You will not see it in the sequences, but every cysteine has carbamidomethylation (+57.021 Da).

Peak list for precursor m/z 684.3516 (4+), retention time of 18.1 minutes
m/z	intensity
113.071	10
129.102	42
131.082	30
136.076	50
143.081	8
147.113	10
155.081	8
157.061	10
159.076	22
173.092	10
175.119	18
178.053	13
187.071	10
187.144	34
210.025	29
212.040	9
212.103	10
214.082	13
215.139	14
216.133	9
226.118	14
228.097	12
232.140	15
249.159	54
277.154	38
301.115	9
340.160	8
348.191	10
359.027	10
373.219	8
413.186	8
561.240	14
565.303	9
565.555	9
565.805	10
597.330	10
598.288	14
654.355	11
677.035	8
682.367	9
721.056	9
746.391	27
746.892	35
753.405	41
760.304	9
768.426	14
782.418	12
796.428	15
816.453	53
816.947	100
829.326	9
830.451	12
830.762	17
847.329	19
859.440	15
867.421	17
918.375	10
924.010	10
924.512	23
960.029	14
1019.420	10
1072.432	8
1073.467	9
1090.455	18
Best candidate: ASSGSSPNQASKPGATLASQPRPPVQ(deam)GR (probable, 85%) or another sequence or form (outside chance, 15%)
PTMs: deamidation on Q26; Theoretical neutral mass: 2733.3794 Da; Backbone bonds with an ion: 12 of 27; Protein: Synapsin-3 (SYN3, O14994)
Explained peaks: 131.082 (a(2)), 159.076 (b(2)), 175.119 (y(1)), 226.118 (int. PGA), 228.097 (b(3)-H2O), 232.140 (y(2)), 340.160 (int. PNQ), 597.330 (y(11)^2), 654.355 (y(6)), 721.056 (y(21)^3), 753.405 (y(22)^3), 768.426 (y(15)^2), 782.418 (y(23)^3), 816.947 (y(16)^2), 859.440 (y(26)^3), 924.512 (y(18)^2), 960.029 (y(19)^2)

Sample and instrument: Species: Homo sapiens. Experimental condition: run type: fraction series; material: post-mortem brain tissue; clinical group: dementia; fraction: ERLIC fraction 06. Digest: trypsin. Which fragmentation method? HCD.